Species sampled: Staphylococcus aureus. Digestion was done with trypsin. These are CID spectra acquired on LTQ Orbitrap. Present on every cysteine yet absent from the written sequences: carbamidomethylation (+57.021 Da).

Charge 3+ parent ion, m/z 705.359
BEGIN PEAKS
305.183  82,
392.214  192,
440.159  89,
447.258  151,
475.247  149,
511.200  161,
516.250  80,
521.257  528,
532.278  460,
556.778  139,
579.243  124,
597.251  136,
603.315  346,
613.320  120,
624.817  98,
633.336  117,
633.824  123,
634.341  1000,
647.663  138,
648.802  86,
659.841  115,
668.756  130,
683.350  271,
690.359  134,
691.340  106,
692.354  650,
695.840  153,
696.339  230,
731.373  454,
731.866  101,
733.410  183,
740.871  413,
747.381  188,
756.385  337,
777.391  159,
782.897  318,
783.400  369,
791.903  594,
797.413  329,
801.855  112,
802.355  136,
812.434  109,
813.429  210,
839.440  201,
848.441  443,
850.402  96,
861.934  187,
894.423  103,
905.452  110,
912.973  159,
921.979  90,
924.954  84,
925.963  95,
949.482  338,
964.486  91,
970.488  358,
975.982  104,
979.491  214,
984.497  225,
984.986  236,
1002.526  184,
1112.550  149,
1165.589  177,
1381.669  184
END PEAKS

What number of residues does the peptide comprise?
Residues: 20.

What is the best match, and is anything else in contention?
  GVDFLAQGTLYTDVIESGTK, 99%

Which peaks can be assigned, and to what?
634.341 [y6]; 692.354 [y13 2+]; 791.903 [y15 2+]; 521.257 [y5]; 532.278 [b5]; 731.373 [b7]; 848.441 [y8]; 783.400 [y15-H2O 2+ M+1]; 970.488 [y18-H2O 2+]; 603.315 [b6]; 949.482 [y9]; 756.385 [y14 2+]; 782.897 [y15-H2O 2+]; 683.350 [y13-H2O 2+]; 979.491 [y18 2+]; 839.440 [y16-H2O 2+]; 392.214 [y4]; 747.381 [y14-H2O 2+]; 1381.669 [b13]; 1002.526 [b10]; 733.410 [y7]; 1165.589 [b11]; 912.973 [y17-H2O 2+]; 1112.550 [y10]; 475.247 [y9 2+]; 556.778 [y10 2+]; 613.320 [y11 2+]; 921.979 [y17 2+]; 305.183 [y3]

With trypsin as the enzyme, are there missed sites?
Count: 0.

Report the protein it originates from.
GMP synthase [glutamine-hydrolyzing] (guaA, P64296), residues 319 to 338.

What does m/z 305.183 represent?
That's y3 at m/z 305.183, in other words the last 3 residues (GTK), charge 1+.